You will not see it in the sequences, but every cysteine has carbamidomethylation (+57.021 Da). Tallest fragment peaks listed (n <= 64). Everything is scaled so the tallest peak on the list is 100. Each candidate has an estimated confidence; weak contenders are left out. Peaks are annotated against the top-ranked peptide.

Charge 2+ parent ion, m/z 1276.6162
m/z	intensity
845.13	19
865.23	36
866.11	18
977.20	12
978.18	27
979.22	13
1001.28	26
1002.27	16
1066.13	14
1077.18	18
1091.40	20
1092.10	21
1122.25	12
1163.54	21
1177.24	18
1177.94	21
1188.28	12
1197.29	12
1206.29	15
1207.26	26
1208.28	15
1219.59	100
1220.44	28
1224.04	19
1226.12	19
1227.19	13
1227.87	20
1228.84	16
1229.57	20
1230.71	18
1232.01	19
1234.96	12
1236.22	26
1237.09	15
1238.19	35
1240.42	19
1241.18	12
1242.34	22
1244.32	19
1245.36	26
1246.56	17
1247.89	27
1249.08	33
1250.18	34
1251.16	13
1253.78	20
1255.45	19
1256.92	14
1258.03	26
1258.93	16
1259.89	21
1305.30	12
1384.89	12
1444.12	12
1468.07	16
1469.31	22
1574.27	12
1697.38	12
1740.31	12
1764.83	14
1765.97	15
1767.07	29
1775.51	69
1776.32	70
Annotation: 865.23 y8, 978.18 y9, 1206.29 y11, 1091.40 y19^2, 1226.12 y22^2, 866.11 y8 isotope, 979.22 y9 isotope
First choice: TGPDPSWDVEYVEVIAFTDNAVK [low]
Precursor neutral mass: 2551.218 Da

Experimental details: The sample was digested using trypsin. Fragmentation | CID. Expect fragment mass errors of up to 0.5 m/z.